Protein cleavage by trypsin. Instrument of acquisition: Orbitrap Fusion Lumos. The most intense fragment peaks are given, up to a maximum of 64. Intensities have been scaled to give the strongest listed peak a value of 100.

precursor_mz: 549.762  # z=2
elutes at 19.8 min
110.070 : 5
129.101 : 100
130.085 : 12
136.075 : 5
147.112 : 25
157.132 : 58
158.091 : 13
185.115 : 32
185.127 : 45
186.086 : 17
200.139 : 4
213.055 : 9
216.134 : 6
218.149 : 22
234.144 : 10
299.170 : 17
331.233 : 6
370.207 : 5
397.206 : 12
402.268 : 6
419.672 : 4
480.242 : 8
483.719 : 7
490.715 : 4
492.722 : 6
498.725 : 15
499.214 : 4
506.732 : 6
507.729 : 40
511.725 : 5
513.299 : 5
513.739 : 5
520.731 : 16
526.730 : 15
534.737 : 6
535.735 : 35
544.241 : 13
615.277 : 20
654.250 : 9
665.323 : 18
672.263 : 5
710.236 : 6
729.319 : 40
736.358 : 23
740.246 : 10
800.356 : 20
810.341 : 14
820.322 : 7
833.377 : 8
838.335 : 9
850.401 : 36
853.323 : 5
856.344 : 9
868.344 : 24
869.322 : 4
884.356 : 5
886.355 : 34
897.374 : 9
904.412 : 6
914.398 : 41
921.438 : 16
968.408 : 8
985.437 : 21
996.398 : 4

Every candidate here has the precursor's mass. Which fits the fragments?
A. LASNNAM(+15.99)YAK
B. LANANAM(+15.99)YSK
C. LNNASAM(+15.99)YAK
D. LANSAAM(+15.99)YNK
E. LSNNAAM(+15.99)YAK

B
Matched b and y ion counts: 5 for A, 12 for B, 3 for C, 6 for D and 3 for E.

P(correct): 0.99
Peak annotations: 129.101 [y1-H2O]; 157.132 [a2]; 185.127 [b2]; 914.398 [y8]; 729.319 [y6]; 850.401 [y8-CH4SO]; 147.112 [y1]; 736.358 [y7-CH4SO]; 985.437 [y9]; 615.277 [y5]; 800.356 [y7]; 665.323 [y6-CH4SO]; 299.170 [b3]; 921.438 [y9-CH4SO]; 544.241 [y4]; 397.206 [y3]; 130.085 [y1-NH3]; 234.144 [y2]; 897.374 [y8-NH3]; 480.242 [y4-CH4SO]; 968.408 [y9-NH3]; 216.134 [y2-H2O]; 136.075 [imm Y]; 370.207 [b4]